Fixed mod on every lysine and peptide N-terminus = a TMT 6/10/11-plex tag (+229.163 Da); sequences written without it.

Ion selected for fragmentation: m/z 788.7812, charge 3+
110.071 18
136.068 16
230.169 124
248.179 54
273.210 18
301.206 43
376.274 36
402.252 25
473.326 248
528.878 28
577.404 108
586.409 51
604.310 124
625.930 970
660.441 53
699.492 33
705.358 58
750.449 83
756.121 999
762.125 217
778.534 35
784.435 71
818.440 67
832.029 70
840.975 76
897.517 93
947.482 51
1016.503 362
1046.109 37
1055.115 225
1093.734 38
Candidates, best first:
#1 ATSDTLES[+79.9663]PPKIIPK (confidence 99%)
PTMs: phosphorylation on S8 | Calculated mass: 2363.3322 Da | Share of listed intensity explained: 84% | Backbone bonds with an ion: 13 of 14 | From protein: Ubiquitin carboxyl-terminal hydrolase 1 (USP1, O94782) | Residues: 306-320 | Organism: Homo sapiens | Precursor neutral mass: 2363.322 Da | Order taken from the database: S3-D4
Labelled peaks: 230.169 (intact tag) | 273.210 (a1) | 301.206 (b1) | 376.274 (y1) | 402.252 (b2) | 473.326 (y2) | 528.878 (y5^2+) | 577.404 (y6^2+) | 586.409 (y3) | 604.310 (b4) | 625.930 (y7^2+) | 660.441 (y8-H3PO4^2+) | 699.492 (y4) | 705.358 (b5) | 756.121 (parent-H3PO4^3+) | 778.534 (internal PPKII) | 784.435 (b11-H3PO4^2+) | 818.440 (b6) | 832.029 (y11-H3PO4^2+) | 840.975 (b12-H3PO4^2+) | 897.517 (b13-H3PO4^2+) | 947.482 (b7) | 1016.503 (b8-H3PO4)

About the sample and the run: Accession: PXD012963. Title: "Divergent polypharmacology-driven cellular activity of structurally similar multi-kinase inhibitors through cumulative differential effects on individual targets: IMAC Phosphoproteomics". The sample was taken from Homo sapiens. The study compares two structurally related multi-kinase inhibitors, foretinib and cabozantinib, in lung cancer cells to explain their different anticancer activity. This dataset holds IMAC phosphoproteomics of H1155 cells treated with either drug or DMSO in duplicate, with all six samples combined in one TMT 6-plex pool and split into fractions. Protease used: trypsin. Acquisition was done on Q Exactive.